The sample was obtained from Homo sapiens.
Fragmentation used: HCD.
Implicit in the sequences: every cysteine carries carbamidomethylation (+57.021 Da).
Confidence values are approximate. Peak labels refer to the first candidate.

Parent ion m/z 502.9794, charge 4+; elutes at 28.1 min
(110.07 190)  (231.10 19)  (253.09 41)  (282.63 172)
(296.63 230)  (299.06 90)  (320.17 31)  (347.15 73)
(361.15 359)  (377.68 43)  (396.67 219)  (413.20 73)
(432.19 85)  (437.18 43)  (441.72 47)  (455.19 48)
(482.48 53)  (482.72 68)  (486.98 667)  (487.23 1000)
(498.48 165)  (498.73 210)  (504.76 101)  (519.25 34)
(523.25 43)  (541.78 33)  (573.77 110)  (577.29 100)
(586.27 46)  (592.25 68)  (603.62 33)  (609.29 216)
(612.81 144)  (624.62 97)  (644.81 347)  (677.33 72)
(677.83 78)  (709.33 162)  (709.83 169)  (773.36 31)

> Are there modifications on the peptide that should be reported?
Yes. What should be reported: oxidation on M13.

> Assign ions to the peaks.
y6(2+) at 413.20; y7(2+) at 441.72; y8(2+) at 523.25; y9(2+) at 573.77; y10(2+) at 609.29; y11(2+) at 644.81; y12(2+) at 709.33; y15(3+) at 586.27; y16(3+) at 624.62; b2 at 253.09; b4 at 455.19; b5 at 592.25; b5(2+) at 296.63; b6(2+) at 361.15; b7(2+) at 396.67; b8(2+) at 432.19; y2-H2O at 320.17; y9-CH4SO(2+) at 541.78; y10-CH4SO(2+) at 577.29; y11-CH4SO(2+) at 612.81; y12-CH4SO(2+) at 677.33; b4-H2O at 437.18; prec-CH4SO(4+) at 486.98; prec-H2O(4+) at 498.48; prec-NH3(4+) at 498.73; imm(H) at 110.07; prec-CH4SO(4+) isotope at 487.23; y12-CH4SO(2+) isotope at 677.83; y12(2+) isotope at 709.83

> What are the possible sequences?
HDTTHEAATYGSM(+15.99)RPYR [0.99]